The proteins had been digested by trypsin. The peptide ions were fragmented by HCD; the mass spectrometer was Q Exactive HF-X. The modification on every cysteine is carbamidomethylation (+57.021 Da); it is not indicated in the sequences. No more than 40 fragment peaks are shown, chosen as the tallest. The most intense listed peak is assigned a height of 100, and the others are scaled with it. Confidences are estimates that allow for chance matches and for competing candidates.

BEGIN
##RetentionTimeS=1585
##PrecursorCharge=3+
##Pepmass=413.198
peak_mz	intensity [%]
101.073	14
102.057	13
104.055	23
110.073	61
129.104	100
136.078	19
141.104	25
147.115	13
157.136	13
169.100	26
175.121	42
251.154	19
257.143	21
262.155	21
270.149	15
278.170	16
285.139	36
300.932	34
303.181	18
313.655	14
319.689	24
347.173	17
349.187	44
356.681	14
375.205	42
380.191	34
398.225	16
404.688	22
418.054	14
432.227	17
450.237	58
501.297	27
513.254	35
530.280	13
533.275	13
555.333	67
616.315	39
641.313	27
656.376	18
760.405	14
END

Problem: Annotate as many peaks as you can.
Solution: 175.121 y1+, 262.155 y2+, 349.187 y3+, 450.237 y4+, 285.139 b2+, 398.225 b3+, 513.254 b4+, 641.313 b5+, 432.227 y4-H2O+, 533.275 y5-CH4SO+, 257.143 a2+, 101.073 imm(Q), 104.055 imm(M), 110.073 imm(H)

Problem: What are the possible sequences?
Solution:
* HFIDQM(ox)TSSR | confident, 99%

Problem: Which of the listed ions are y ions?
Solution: y1, y2, y3 and y4.

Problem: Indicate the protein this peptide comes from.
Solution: Oligopeptidase F (pepF, A0AAW9K0X3, Carnobacterium maltaromaticum), residues 141 to 150.

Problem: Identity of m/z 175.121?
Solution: At m/z 175.121 the ion is y1+, which denotes the last residue (R), charge 1+.